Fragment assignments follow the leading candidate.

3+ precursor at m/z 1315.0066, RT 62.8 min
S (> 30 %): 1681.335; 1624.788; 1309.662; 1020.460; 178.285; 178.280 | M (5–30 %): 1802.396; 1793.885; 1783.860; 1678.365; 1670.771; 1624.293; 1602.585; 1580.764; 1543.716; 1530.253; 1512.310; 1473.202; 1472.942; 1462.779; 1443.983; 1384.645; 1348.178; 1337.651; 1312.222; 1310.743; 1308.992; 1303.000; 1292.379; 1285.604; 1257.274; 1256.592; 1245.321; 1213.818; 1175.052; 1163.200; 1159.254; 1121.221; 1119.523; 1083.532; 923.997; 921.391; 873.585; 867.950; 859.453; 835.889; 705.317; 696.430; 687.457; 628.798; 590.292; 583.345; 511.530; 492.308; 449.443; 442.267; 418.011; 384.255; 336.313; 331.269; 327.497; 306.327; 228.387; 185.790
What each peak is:
* 590.292 = y5
* 705.317 = y6 +D
* 921.391 = y8 +TD
* 1020.460 = y9 +V
* 1119.523 = y10 +V
* 1256.592 = y11 +H
* 628.798 = y11(2+)
* 1384.645 = y12 +Q
* 1670.771 = y16
* 835.889 = y16(2+)
* 1783.860 = y17 +L
* 1337.651 = y25(2+)
* 1530.253 = y28(2+) +EQK
* 1580.764 = y29(2+) +T
* 1624.293 = y30(2+) +S
* 583.345 = b6
* 696.430 = b7 +I
* 923.997 = b17(2+)
* 1308.992 = precursor-H2O(3+)
* 1624.788 = y30(2+) isotope
Proposed sequence: GAVLELISTEQKYETAIEIALGASAQHVVTDDEQSAR
Conf.: 90%
Error: +3.1 ppm
Bond coverage: 15 of 36
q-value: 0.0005
Measured neutral mass: 3941.998 Da

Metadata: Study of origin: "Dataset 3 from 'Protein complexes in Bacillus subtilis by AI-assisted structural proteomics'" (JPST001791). In terms of species, the sample is from Bacillus subtilis subsp. subtilis str. 168. Conditions of this sample: strain: 168; material: cells, soluble proteome; treatment: in-cell crosslinking with DSSO; extract: crosslinked peptides enriched by cation exchange and size exclusion chromatography. The peptides result from digestion with trypsin. Source instrument: Orbitrap Fusion Lumos.